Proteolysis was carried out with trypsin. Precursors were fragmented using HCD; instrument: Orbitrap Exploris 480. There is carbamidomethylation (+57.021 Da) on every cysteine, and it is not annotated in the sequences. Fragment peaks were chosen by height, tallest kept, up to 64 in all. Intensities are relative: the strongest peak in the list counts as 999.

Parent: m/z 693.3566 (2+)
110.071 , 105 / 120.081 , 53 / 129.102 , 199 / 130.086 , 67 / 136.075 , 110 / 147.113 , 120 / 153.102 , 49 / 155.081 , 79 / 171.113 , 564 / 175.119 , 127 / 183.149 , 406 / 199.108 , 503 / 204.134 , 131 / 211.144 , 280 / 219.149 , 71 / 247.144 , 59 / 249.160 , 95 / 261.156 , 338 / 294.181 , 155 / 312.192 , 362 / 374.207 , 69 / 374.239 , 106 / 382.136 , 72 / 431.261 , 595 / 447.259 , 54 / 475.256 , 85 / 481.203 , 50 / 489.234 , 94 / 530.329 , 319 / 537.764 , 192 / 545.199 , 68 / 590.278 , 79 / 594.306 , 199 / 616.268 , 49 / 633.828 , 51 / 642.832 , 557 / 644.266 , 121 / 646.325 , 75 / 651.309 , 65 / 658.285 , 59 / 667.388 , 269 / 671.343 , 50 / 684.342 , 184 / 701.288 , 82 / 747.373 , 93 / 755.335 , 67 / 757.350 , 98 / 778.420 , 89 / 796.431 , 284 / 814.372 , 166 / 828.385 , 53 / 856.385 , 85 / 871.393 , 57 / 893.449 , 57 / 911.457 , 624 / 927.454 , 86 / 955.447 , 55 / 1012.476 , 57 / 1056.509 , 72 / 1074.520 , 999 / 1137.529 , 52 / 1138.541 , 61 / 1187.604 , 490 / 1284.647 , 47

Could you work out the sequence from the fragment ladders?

The precursor is at m/z 693.3566, its charge is 2+, and its neutral mass is 1384.699 Da.

Reading the y ions from the C-terminus, with water plus a proton (19.018) as the start:
y1 147.113: +128.095 = K
y2 204.134: +57.021 = G
y3 261.156: +57.022 = G
y4 374.239: +113.083 = L/I
y5 431.261: +57.022 = G
y6 530.329: +99.068 = V
y7 667.388: +137.059 = H
y8 796.431: +129.043 = E
y9 911.457: +115.026 = D
y10 1074.520: +163.063 = Y
y11 1187.604: +113.084 = L/I
y12 1284.647: +97.043 = P
Between the last y ion and the whole peptide (MH+): 101.06 = T

For the b series, read from the N-terminus and start from a proton (1.007):
b2 199.108: +198.101 = a gap consistent with P + T
b3 312.192: +113.084 = L/I
b4 475.256: +163.064 = Y
b5 590.278: +115.022 = D
b7 856.385: +266.107 = a gap consistent with E + H
b8 955.447: +99.062 = V
b9 1012.476: +57.029 = G

Assigned peptide TPLYDEHVGLGGK, theoretical mass 1384.699 Da. These steps cannot tell L from I.

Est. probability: 99%
Peak assignments: {"110.071": "Imm-H", "129.102": "y1-H2O", "130.086": "y1-NH3", "136.075": "Imm-Y", "147.113": "y1", "171.113": "a2", "183.149": "PL-CO internal", "199.108": "b2", "204.134": "y2", "211.144": "PL internal", "261.156": "y3", "294.181": "b3-H2O", "312.192": "b3", "374.207": "PLY internal", "374.239": "y4", "382.136": "DEH internal", "431.261": "y5", "447.259": "a4", "475.256": "b4", "481.203": "DEHV internal", "489.234": "PLYD internal", "530.329": "y6", "537.764": "y10++", "545.199": "YDEH internal", "590.278": "b5", "594.306": "y11++", "633.828": "y12-H2O++", "642.832": "y12++", "667.388": "y7", "755.335": "PLYDEH internal", "778.420": "y8-H2O", "796.431": "y8", "828.385": "a7", "856.385": "b7", "893.449": "y9-H2O", "911.457": "y9", "927.454": "a8", "955.447": "b8", "1012.476": "b9", "1056.509": "y10-H2O", "1074.520": "y10", "1187.604": "y11", "1284.647": "y12"}